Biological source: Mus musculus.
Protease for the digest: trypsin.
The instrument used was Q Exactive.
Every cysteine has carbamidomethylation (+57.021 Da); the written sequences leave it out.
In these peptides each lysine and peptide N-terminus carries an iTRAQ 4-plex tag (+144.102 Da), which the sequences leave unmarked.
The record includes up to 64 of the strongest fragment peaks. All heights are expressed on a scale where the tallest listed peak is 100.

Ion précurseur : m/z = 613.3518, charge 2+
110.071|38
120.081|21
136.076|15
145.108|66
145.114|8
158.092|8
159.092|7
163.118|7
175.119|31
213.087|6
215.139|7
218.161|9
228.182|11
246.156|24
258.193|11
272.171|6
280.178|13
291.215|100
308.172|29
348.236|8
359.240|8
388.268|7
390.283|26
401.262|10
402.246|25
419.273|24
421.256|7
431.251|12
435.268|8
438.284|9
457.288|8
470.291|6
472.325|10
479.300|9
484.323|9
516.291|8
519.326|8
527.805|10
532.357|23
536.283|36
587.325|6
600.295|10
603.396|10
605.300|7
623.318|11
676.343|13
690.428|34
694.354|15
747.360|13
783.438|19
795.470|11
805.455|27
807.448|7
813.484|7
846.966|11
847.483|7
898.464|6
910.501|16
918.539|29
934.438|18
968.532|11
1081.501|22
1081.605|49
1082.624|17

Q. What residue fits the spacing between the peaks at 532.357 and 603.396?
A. The difference is 71.039, which corresponds to alanine (A), residue mass 71.037.

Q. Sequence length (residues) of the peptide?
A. It contains 8 residues.

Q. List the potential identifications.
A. YLDSALQK, firm, 99%

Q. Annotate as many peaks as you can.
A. {"y1": 291.215, "y2": 419.273, "y3": 532.357, "y4": 603.396, "y5": 690.428, "y6": 805.455, "y7": 918.539, "b1": 308.172, "b2": 421.256, "b3": 536.283, "b4": 623.318, "b5": 694.354, "b6": 807.448, "y2-H2O": 401.262, "y2-NH3": 402.246, "b4-H2O": 605.300, "b5-H2O": 676.343, "a1": 280.178, "imm. Y": 136.076, "cleaved tag": 145.108}